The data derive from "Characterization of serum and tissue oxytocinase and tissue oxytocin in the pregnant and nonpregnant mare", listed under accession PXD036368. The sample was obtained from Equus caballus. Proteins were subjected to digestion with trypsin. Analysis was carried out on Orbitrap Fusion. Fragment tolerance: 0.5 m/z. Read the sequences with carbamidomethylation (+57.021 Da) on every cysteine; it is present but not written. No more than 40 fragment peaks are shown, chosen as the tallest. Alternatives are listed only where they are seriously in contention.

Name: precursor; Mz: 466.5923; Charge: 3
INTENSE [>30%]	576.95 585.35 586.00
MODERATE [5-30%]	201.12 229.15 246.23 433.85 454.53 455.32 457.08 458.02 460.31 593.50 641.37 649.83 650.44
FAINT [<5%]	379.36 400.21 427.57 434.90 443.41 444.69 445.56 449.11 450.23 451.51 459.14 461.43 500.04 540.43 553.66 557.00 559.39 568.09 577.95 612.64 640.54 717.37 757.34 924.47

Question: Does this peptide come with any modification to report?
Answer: None.

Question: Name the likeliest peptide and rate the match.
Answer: VEGNLKGPEIDVK
P(correct): 99%

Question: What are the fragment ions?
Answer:
* 201.12 = a2
* 229.15 = b2
* 246.23 = y2
* 379.36 = y7 2+
* 400.21 = b4
* 443.41 = y8 2+
* 500.04 = y9 2+
* 557.00 = y10 2+
* 576.95 = b11 2+
* 585.35 = y11 2+
* 641.37 = b6
* 649.83 = y12 2+
* 757.34 = y7
* 924.47 = b9

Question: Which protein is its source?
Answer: AHNAK nucleoprotein (AHNAK, A0A3Q2HJF2), residues 1604 to 1616.

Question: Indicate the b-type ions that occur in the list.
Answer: b2, b4, b6, b9 and b11.

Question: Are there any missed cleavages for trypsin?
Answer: 1 altogether: after K6.

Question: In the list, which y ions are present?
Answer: y2, y7, y8, y9, y10, y11 and y12.